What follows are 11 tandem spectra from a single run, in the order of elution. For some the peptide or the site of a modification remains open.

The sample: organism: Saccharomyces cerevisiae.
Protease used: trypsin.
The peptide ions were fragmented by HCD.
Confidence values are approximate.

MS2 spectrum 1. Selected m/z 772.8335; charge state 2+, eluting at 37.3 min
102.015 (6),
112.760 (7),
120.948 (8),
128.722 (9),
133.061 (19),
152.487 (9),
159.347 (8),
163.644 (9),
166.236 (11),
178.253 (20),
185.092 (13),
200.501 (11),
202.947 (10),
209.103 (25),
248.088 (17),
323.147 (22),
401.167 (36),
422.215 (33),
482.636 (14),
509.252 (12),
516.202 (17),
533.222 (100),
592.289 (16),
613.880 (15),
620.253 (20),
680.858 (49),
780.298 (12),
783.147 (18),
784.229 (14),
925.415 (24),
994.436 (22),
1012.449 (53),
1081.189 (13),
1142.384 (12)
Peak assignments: {"y1+": 133.06, "y2+": 248.09, "y5+": 533.22, "y6+": 620.25, "b2+": 209.10, "b3+": 323.15, "b4+": 422.22, "b5+": 509.25, "b9+": 925.42, "b10+": 1012.45, "y5-NH3+": 516.20, "b6-H2O+": 592.29, "b10-H2O+": 994.44, "internal-SP": 185.09, "internal-PSTD": 401.17}
Sequences that fit:
#1 AHNVSTSNNSPSTDN (0.99)
Molecular formula: C59H93N21O28
Calculated mass: 1543.6499 Da
Error: +1.7 ppm
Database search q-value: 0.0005

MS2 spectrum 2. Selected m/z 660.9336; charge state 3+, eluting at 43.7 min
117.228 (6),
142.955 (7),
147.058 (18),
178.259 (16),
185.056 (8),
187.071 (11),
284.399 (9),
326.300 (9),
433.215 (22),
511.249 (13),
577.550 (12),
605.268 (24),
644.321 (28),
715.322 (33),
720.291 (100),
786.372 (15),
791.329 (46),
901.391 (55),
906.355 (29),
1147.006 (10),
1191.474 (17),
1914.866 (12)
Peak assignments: {"y4+": 433.22, "y6+": 605.27, "y7+": 720.29, "y8+": 791.33, "y9+": 906.36, "b7+": 715.32, "b9+": 901.39, "b5-H2O+": 511.25, "internal-DA": 187.07}
Sequences that fit:
#1 KVDADADADC[+71.0371]DAN[+0.9840]GDSNGR (0.90)

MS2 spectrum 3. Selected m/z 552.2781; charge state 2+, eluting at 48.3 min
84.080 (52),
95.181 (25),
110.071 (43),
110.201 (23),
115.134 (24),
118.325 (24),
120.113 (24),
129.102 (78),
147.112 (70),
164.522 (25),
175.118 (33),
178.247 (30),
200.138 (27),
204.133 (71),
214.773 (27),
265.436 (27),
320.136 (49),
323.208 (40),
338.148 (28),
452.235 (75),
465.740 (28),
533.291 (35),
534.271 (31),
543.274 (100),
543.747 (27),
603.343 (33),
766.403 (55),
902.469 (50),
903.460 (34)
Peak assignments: {"y1+": 147.11, "y2+": 204.13, "y6+": 603.34, "y7+": 766.40, "y8+": 903.46, "y8++": 452.24, "y1-H2O+": 129.10, "b3-H2O+": 320.14, "precursor-H2O++": 543.27, "imm. K-NH3": 84.08, "imm. H": 110.07}
Sequences that fit:
#1 EAHYGQTLGK (0.99)
Molecular formula: C48H74N14O16
Calculated mass: 1102.5407 Da
Error: +0.8 ppm
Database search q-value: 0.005

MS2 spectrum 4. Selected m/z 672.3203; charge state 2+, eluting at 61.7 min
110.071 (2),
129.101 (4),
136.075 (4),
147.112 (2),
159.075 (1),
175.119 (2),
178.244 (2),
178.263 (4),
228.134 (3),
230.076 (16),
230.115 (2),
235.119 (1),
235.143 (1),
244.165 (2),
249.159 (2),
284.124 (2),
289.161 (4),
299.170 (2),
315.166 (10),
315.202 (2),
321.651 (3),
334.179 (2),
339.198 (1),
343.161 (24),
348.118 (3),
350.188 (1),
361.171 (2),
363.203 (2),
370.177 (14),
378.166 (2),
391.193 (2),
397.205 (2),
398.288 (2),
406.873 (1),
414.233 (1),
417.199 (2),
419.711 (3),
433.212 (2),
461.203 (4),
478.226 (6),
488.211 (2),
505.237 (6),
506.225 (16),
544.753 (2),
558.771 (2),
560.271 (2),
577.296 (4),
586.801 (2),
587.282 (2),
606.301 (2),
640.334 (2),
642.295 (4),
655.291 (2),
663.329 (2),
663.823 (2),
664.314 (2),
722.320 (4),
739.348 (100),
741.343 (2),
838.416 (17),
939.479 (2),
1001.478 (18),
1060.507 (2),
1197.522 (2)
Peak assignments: {"y1+": 175.12, "y2+": 289.16, "y4+": 505.24, "y5+": 642.30, "y6+": 739.35, "y6++": 370.18, "y7+": 838.42, "y7++": 419.71, "y8+": 1001.48, "b3+": 230.08, "b4+": 343.16, "b5+": 506.23, "y6-NH3+": 722.32, "y6-H2O++": 361.17, "y10-H2O++": 577.30, "b5-H2O+": 488.21, "b6-H2O+": 587.28, "a4+": 315.17, "a5+": 478.23, "internal-GGL": 228.13, "internal-PH": 235.12, "imm. H": 110.07, "imm. Y": 136.08}
Sequences that fit:
#1 DGGLYVPHSENR (0.99)
Molecular formula: C57H86N18O20
Calculated mass: 1342.6266 Da
Error: -0.4 ppm
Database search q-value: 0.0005

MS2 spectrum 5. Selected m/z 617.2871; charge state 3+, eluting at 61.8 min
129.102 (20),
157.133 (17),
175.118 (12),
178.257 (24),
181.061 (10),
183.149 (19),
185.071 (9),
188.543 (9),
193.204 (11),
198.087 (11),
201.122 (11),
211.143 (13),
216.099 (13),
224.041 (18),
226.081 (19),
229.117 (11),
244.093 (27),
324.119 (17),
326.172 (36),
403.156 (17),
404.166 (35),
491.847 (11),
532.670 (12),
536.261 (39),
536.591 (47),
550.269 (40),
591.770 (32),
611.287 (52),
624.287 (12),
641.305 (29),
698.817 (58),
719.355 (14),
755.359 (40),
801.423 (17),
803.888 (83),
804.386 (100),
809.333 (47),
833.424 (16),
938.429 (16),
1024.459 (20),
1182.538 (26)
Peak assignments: {"y6+": 809.33, "y8+": 1024.46, "y10+": 1182.54, "y10++": 591.77, "y11++": 641.31, "y12++": 698.82, "y14++": 803.89, "y14+++": 536.26, "b2+": 244.09, "b7+": 755.36, "y1-H2O+": 129.10, "b2-H2O+": 226.08, "b3-NH3+": 324.12, "a2+": 216.10, "precursor-H2O+++": 611.29, "internal-PL-CO": 183.15, "internal-LD-CO": 201.12, "internal-PL": 211.14, "internal-LD": 229.12, "internal-DPL": 326.17, "y14+++ isotope": 536.59, "y14++ isotope": 804.39}
Sequences that fit:
#1 QDPLDVSASKTEEC[+71.0371]EK (0.90)

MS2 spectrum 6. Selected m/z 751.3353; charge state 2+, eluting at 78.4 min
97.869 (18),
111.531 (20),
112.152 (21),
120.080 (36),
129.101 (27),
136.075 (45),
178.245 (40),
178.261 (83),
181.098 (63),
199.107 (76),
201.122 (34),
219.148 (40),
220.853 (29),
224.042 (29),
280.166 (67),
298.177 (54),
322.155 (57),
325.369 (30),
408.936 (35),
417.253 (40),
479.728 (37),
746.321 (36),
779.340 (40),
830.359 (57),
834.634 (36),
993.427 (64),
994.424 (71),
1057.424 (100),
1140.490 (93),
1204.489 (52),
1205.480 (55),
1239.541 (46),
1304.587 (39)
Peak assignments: {"y2+": 322.16, "y6+": 779.34, "y8+": 1057.42, "y9+": 1204.49, "b2+": 199.11, "b3+": 298.18, "y7-CH4SO+": 830.36, "y8-CH4SO+": 993.43, "y9-CH4SO+": 1140.49, "b2-H2O+": 181.10, "b3-H2O+": 280.17, "imm. F": 120.08, "imm. Y": 136.08, "y8-CH4SO+ isotope": 994.42}
Sequences that fit:
#1 PTVFYDVNEDM(+15.99)R (0.90)
Molecular formula: C65H96N16O23S
Calculated mass: 1500.6555 Da
Error: +0.4 ppm
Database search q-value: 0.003

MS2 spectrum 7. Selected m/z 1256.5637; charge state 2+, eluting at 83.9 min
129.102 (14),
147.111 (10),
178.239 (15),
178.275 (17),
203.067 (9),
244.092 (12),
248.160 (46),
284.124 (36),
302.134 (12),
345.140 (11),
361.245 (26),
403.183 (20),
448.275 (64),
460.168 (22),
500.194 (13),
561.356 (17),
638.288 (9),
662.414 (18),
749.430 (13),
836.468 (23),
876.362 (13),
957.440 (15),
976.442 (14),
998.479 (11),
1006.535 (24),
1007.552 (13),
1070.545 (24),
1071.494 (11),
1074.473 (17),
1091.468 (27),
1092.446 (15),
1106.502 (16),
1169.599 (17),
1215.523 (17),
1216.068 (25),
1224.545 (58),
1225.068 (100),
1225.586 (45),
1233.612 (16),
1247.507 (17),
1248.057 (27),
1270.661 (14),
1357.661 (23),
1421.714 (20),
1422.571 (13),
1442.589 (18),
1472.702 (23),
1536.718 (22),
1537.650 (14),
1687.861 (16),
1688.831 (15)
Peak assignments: {"y1+": 147.11, "y2+": 248.16, "y3+": 361.25, "y4+": 448.28, "y5+": 561.36, "y6+": 662.41, "y7+": 749.43, "y8+": 836.47, "y10+": 1070.55, "y11+": 1233.61, "y14+": 1536.72, "b2+": 203.07, "b3+": 302.13, "b4+": 403.18, "b10+": 1091.47, "b13+": 1442.59, "y1-H2O+": 129.10, "y10-CH4SO+": 1006.54, "y11-CH4SO+": 1169.60, "y14-CH4SO+": 1472.70, "b3-H2O+": 284.12, "b5-H2O+": 500.19, "precursor-NH3++": 1248.06, "internal-TDQ": 345.14, "internal-TDQD": 460.17}
Sequences that fit:
#1 DSVTDQDSKDSTYSM(+15.99)SSTLSLTK (0.99)
Molecular formula: C101H166N26O46S
Calculated mass: 2511.1170 Da
Error: -1.7 ppm
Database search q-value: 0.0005

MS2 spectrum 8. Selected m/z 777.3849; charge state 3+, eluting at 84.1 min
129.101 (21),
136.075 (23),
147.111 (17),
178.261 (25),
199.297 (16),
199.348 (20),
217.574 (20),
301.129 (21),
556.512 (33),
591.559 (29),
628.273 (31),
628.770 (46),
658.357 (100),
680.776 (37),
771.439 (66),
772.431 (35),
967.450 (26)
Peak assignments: {"y8+": 658.36, "y9+": 771.44, "b2+": 301.13, "b10++": 680.78, "imm. Y": 136.08}
Sequences that fit:
#1 YHIIDHEYDC[+71.0371]VVIGAGGAGLR isolated at M+1 (0.60)

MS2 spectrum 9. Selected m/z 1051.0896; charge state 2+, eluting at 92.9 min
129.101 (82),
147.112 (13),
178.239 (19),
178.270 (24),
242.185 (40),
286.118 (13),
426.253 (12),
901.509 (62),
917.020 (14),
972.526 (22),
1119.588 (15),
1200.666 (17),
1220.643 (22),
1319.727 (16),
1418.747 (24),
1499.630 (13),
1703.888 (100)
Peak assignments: {"y1+": 147.11, "y9+": 901.51, "y10+": 972.53, "y11+": 1119.59, "y12+": 1220.64, "y13+": 1319.73, "y17+": 1703.89, "b12+": 1200.67, "a2+": 129.10, "a3+": 242.19, "internal-PGM": 286.12}
Sequences that fit:
#1 GVIKPGMVVTFAPAGVTTEVK (0.90)
Molecular formula: C96H161N23O27S
Calculated mass: 2100.1653 Da
Error: -0.3 ppm
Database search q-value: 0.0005

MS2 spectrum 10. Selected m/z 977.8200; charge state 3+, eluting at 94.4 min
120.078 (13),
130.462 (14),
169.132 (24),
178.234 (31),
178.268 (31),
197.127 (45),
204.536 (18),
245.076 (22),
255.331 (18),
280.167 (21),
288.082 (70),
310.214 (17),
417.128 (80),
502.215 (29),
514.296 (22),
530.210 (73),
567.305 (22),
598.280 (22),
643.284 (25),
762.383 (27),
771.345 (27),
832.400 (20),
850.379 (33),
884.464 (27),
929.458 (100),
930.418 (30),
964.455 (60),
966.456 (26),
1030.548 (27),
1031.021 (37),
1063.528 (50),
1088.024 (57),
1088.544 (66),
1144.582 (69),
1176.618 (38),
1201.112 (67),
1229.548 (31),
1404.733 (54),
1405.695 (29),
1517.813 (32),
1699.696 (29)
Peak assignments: {"y6+": 762.38, "y8+": 964.46, "y9+": 1063.53, "y10+": 1176.62, "y12+": 1404.73, "y13+": 1517.81, "y19++": 1088.02, "y20++": 1144.58, "y21++": 1201.11, "b3+": 288.08, "b4+": 417.13, "b5+": 530.21, "b6+": 643.28, "a5+": 502.22, "internal-DE": 245.08}
Sequences that fit:
#1 DGDEIIIDADNNKIDLLVSDKEMAQR isolated at M+1 (0.90)
Molecular formula: C122H204N34O47S
Calculated mass: 2929.4339 Da
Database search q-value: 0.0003

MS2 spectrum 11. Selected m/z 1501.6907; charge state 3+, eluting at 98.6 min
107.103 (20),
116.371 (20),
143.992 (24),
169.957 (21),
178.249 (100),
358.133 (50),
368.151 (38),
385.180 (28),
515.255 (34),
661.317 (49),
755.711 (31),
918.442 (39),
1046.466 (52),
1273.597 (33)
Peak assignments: {"y5+": 661.32, "y8+": 1046.47, "y10+": 1273.60, "b3+": 358.13, "y4-NH3+": 515.26, "internal-QQQ": 385.18}
Sequences that fit:
#1 NENLFLSDLSHFSADQEQQQQQQQQQQQVQEQEQEQK isolated at M+2 (0.55)